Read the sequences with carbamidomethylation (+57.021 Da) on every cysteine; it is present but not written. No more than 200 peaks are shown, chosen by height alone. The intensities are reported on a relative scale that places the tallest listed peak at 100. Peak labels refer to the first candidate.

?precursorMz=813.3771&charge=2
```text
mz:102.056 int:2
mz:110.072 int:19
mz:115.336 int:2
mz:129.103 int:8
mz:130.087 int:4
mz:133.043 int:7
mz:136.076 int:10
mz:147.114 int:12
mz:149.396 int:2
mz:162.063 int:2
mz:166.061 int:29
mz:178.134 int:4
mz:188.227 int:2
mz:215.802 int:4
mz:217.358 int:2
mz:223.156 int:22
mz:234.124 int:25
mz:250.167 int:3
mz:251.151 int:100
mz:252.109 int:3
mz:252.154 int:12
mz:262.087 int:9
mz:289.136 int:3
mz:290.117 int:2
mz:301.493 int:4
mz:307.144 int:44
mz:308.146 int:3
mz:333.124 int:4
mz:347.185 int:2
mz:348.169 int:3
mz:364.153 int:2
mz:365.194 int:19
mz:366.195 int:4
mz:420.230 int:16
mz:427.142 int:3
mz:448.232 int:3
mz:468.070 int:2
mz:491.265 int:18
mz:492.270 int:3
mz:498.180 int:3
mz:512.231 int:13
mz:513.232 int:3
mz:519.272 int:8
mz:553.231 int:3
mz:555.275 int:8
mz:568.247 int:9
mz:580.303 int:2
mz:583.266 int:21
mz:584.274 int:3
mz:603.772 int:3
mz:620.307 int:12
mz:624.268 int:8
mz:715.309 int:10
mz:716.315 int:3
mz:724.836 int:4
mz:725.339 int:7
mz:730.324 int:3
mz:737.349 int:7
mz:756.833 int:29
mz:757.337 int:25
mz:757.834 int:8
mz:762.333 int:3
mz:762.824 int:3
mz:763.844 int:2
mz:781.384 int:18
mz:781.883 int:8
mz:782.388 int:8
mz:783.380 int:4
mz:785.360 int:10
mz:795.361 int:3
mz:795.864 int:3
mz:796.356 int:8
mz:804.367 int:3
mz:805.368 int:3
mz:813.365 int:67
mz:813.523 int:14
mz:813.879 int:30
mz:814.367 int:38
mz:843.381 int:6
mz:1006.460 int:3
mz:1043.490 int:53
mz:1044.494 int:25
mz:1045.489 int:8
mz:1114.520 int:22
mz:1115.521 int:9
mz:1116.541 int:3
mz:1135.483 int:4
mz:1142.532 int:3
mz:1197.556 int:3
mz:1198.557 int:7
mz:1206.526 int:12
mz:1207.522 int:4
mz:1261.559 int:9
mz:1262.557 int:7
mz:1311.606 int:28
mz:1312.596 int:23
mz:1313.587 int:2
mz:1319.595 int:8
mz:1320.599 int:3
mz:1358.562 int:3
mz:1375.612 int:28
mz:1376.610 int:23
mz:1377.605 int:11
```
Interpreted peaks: 147.114: y1 +K, 307.144: y2 +C, 420.230: y3 +L, 491.265: y4 +A, 620.307: y5 +E, 783.380: y6 +Y, 1043.490: y8 +PY, 1114.520: y9 +A, 1261.559: y10 +M(+15.99), 1375.612: y11 +N, 756.833: y12^2+ +H, 251.151: b2 +LH, 365.194: b3 +N, 512.231: b4 +M(+15.99), 583.266: b5 +A, 843.381: b7 +PY, 1135.483: b9 +YE, 568.247: b9^2+, 1206.526: b10 +A, 603.772: b10^2+, 1319.595: b11 +L, 129.103: y1-H2O, 130.087: y1-NH3, 289.136: y2-H2O, 290.117: y2-NH3, 1197.556: y10-CH4SO, 1311.606: y11-CH4SO, 1358.562: y11-NH3, 724.836: y12-CH4SO^2+, 347.185: b3-H2O, 348.169: b3-NH3, 448.232: b4-CH4SO, 1142.532: b10-CH4SO, 223.156: a2, 555.275: a5, 804.367: precursor-H2O^2+, 252.109: HN internal, 262.087: NM(+15.99) internal, 333.124: NM(+15.99)A internal, 364.153: YEA internal, 553.231: PYYE internal, 624.268: PYYEA internal, 737.349: PYYEAL internal, 102.056: imm. E, 110.072: imm. H, 133.043: imm. C(cam), 136.076: imm. Y, 252.154: b2 M+1, 308.146: y2 M+1, 366.195: b3 M+1, 492.270: y4 M+1, 513.232: b4 M+1, 584.274: b5 M+1, 725.339: y12-CH4SO^2+ M+1, 757.337: y12^2+ M+1, 757.834: y12^2+ M+2, 1044.494: y8 M+1, 1045.489: y8 M+2, 1115.521: y9 M+1, 1207.522: b10 M+1, 1262.557: y10 M+1, 1320.599: b11 M+1, 1376.610: y11 M+1, 1377.605: y11 M+2
What it could be:
* LHNM(+15.99)APYYEALCK (secure, 99%)
PTMs: oxidation on M4 | Formula: C72H108N18O21S2 | Theoretical neutral mass: 1624.7378 Da | Mass error: +1.1 ppm | Explained intensity: 68% | Neutral mass: 1624.740 Da

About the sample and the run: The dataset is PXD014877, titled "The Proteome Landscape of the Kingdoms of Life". Proteins were proteolysed with trypsin. The fragmentation method was HCD, and the measurements were made on Q Exactive.